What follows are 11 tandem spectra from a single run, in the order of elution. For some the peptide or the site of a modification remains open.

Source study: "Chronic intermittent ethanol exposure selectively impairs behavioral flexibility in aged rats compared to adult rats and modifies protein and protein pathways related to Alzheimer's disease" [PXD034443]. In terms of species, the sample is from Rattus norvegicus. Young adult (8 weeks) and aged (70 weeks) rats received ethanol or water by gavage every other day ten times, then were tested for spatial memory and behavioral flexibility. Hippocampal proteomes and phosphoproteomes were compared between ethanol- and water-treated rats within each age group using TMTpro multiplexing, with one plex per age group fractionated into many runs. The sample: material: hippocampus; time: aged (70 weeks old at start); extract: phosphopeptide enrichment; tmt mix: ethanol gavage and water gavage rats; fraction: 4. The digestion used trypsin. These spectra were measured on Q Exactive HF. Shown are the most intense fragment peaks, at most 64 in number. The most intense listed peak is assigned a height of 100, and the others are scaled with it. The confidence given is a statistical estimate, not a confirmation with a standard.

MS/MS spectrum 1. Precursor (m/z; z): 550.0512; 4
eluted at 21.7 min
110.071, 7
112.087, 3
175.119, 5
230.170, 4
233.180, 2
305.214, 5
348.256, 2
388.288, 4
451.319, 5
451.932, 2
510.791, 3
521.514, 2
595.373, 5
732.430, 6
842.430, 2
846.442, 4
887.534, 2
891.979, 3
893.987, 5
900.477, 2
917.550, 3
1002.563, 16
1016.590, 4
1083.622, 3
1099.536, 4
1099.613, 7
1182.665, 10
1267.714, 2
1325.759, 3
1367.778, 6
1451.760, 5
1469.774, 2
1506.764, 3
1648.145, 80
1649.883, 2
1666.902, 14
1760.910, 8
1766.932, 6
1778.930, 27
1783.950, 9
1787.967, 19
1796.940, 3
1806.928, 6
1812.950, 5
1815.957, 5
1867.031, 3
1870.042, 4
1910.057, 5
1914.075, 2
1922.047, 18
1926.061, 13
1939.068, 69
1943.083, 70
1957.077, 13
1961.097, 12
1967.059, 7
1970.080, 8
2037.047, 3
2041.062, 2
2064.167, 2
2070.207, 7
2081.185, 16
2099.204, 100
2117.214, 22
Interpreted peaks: 451.319 -> y1, 595.373 -> y3, 732.430 -> y4, 1016.590 -> y6, 917.550 -> b5, 1182.665 -> y8-H3PO4, 1083.622 -> b7-H3PO4, 1367.778 -> b9-H3PO4, 110.071 -> immonium H, 112.087 -> immonium R-NH3, 305.214 -> cleaved tag
Assignment: (+42.01)-ASQK(+304.21)RPS(+79.97)QRHGSK(+304.21)
Est. probability: 0.60
Could also be: something else [0.40]
Observed mass: 2196.176 Da

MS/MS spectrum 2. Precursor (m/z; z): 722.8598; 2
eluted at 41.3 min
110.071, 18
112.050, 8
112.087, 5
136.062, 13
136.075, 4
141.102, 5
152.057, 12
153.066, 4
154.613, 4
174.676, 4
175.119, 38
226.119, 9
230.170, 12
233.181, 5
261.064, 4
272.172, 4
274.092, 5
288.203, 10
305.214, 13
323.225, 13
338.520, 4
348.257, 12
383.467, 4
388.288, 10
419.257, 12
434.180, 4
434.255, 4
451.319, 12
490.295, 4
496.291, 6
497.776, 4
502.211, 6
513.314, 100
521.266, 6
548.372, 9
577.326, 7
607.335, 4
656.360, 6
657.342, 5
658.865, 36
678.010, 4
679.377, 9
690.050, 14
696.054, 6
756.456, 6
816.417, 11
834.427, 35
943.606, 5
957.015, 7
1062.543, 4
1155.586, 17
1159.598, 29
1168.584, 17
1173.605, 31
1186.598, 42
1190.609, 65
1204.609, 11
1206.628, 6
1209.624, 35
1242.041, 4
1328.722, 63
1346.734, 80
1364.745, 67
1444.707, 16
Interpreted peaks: 175.119 -> y1, 288.203 -> y2, 513.314 -> y4, 419.257 -> b1, 490.295 -> b2, 577.326 -> b3, 496.291 -> y4-NH3, 834.427 -> b6-H3PO4, 1444.707 -> precursor, 112.087 -> immonium R-NH3, 305.214 -> cleaved tag
Assignment: (+304.21)-NASS(+79.97)STPQLR
Est. probability: 0.30
Could also be: (+304.21)-NASSST(+79.97)PQLR [0.25]; (+304.21)-NASSS(+79.97)TPQLR [0.20]; something else [0.25]
The peaks do not settle the modification site.
Observed mass: 1443.705 Da

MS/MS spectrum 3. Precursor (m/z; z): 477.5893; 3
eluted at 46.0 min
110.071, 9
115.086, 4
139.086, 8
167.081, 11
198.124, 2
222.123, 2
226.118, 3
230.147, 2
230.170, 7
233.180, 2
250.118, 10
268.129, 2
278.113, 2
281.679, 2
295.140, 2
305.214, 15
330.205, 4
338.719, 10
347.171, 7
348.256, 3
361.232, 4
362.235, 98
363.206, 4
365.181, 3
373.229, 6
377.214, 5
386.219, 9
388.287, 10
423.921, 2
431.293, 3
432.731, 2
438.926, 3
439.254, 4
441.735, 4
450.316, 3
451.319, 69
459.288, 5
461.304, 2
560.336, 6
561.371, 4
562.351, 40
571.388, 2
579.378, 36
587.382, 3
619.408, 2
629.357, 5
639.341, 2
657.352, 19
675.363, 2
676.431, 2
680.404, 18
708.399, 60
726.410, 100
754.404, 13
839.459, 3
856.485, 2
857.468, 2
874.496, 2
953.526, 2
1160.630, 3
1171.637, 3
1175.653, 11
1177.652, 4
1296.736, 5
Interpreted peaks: 451.319 -> y1, 579.378 -> y2, 676.431 -> y3, 338.719 -> y3^2, 362.235 -> b1, 459.288 -> b2, 561.371 -> y2-H2O, 562.351 -> y2-NH3, 281.679 -> y2-NH3^2, 330.205 -> y3-NH3^2, 373.229 -> y4-H3PO4^2, 874.496 -> y5-H3PO4, 657.352 -> b4-H3PO4, 754.404 -> b5-H3PO4, 431.293 -> a2, 560.336 -> a3, 198.124 -> int PQ-CO, 226.118 -> int PQ, 305.214 -> cleaved tag
Assignment: (+304.21)-GPES(+79.97)PQK(+304.21)
Est. probability: 0.90
Bonds covered: 5 of 6
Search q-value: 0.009
Organism: Rattus norvegicus
Observed mass: 1429.746 Da

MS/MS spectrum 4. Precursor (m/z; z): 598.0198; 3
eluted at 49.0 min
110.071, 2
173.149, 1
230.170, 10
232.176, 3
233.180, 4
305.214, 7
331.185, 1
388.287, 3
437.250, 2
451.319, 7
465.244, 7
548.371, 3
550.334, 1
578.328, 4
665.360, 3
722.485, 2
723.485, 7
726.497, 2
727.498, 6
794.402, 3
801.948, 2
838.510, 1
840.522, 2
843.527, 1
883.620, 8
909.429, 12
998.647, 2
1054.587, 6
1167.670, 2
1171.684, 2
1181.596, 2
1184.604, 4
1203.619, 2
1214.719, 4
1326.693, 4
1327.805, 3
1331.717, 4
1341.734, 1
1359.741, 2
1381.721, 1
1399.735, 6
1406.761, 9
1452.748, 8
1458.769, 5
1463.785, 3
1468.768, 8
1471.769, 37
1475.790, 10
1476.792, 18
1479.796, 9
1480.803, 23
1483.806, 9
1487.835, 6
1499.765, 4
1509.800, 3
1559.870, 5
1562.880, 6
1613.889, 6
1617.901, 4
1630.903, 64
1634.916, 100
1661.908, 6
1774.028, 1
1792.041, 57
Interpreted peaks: no ion series assigned
Assignment: unassigned
Observed mass: 1791.038 Da

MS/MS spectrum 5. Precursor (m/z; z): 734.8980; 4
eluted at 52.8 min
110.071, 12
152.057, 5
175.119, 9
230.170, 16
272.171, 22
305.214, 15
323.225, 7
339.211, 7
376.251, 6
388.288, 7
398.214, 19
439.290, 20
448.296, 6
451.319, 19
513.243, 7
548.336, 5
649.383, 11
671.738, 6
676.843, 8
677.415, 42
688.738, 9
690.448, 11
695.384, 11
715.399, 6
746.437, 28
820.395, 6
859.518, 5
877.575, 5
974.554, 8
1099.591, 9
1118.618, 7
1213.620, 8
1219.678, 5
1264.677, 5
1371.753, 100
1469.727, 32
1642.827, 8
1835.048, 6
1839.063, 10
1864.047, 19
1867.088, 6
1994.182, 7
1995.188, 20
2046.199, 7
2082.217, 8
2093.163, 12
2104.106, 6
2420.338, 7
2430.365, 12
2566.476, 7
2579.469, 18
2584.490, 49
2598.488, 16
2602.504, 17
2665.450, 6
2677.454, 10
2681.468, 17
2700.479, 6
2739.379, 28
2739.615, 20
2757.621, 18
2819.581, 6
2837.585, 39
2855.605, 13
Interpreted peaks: 451.319 -> y1, 677.415 -> b4, 859.518 -> y5-H3PO4, 746.437 -> b5-H2O, 305.214 -> cleaved tag
Assignment: (+304.21)-TSLASSGSK(+304.21)FLYET(+79.97)DIPK(+304.21)
Est. probability: 0.15
Could also be: (+304.21)-TSLASSGS(+79.97)K(+304.21)FLYETDIPK(+304.21) [0.10]; (+304.21)-TSLAS(+79.97)SGSK(+304.21)FLYETDIPK(+304.21) [0.05]; (+304.21)-TSLASS(+79.97)GSK(+304.21)FLYETDIPK(+304.21) [0.05]; something else [0.65]
The peaks do not settle the modification site.
Observed mass: 2935.563 Da

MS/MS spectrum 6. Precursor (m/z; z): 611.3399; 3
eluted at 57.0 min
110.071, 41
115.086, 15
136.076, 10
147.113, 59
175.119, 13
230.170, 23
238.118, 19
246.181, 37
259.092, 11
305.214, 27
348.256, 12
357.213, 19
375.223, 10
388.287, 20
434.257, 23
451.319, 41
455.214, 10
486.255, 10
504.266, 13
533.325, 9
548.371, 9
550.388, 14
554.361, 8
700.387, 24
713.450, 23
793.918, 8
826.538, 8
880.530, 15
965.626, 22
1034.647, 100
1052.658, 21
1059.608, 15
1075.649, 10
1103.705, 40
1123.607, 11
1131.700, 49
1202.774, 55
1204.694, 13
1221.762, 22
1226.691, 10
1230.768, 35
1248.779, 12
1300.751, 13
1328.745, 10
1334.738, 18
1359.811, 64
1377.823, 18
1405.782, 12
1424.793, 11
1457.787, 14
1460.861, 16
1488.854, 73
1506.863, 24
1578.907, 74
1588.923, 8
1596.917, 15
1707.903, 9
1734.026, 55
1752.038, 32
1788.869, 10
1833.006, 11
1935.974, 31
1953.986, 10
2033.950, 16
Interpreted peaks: no ion series assigned
Assignment: unidentified
Observed mass: 1830.998 Da

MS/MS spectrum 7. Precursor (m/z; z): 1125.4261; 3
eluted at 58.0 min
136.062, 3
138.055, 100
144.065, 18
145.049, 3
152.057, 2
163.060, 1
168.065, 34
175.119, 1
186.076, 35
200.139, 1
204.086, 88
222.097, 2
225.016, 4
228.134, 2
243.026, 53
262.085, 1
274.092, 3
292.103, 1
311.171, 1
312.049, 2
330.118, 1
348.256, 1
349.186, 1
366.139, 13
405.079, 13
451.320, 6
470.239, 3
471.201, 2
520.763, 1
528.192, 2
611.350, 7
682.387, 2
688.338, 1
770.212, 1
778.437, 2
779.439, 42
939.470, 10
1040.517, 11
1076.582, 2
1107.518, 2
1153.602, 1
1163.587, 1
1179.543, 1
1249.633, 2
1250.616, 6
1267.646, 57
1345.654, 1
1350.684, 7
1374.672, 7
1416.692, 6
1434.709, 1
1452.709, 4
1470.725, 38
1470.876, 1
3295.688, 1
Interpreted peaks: no ion series assigned
Assignment: no peptide assigned
Observed mass: 3373.256 Da

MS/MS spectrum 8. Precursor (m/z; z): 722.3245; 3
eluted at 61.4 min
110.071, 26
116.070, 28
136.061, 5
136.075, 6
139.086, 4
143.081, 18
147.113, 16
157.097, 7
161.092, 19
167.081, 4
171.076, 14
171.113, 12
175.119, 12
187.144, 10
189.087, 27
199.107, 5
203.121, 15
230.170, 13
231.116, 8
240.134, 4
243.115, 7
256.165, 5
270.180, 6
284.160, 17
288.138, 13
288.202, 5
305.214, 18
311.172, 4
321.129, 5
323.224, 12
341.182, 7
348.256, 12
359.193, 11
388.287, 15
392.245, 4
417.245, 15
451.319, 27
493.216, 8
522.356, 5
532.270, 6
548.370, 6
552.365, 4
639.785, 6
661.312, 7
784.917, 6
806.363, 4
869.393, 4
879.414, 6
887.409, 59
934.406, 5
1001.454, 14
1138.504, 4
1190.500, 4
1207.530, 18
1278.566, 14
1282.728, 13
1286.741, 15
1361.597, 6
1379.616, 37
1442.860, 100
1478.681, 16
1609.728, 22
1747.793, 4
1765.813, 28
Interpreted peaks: no ion series assigned
Assignment: no reliable match
Observed mass: 2163.952 Da

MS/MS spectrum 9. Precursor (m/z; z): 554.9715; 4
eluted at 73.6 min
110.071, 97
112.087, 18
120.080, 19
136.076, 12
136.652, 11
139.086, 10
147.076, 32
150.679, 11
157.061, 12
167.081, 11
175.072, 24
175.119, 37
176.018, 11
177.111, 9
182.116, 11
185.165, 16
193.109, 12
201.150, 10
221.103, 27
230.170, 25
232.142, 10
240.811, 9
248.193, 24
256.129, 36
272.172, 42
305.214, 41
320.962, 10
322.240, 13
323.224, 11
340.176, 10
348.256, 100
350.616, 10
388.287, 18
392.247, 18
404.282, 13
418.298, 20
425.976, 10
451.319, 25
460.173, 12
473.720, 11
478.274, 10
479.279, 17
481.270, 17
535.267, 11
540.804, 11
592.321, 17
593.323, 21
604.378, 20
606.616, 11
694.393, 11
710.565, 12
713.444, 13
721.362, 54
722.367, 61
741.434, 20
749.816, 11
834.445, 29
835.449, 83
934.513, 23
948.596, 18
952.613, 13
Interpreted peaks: 175.119 -> y1, 182.116 -> y5^3, 392.247 -> b1, 593.323 -> b4, 722.367 -> b5, 112.087 -> immonium R-NH3, 305.214 -> cleaved tag
Assignment: (+304.21)-SGSGEDES(+79.97)S(+79.97)EDEARAAR
Est. probability: 0.25
Could also be: something else [0.75]
Observed mass: 2215.857 Da

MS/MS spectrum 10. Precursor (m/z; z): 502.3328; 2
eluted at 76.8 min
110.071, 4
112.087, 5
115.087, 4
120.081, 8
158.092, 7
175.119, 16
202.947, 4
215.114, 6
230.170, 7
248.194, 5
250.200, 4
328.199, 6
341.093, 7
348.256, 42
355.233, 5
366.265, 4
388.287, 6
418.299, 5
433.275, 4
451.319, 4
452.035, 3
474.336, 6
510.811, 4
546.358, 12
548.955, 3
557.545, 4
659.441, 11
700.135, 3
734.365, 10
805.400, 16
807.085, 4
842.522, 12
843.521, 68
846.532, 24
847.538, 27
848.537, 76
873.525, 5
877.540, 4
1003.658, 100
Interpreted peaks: no ion series assigned
Assignment: no confident match
Observed mass: 1002.651 Da

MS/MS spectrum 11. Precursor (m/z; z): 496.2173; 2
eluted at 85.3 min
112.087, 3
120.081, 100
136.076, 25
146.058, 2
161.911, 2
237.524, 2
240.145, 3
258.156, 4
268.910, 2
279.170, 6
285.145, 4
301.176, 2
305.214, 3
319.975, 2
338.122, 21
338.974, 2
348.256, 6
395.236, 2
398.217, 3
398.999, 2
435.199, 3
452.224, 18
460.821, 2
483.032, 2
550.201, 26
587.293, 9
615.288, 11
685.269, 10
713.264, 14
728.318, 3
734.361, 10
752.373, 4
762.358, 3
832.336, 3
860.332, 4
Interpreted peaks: no ion series assigned
Assignment: no reliable match
Observed mass: 990.420 Da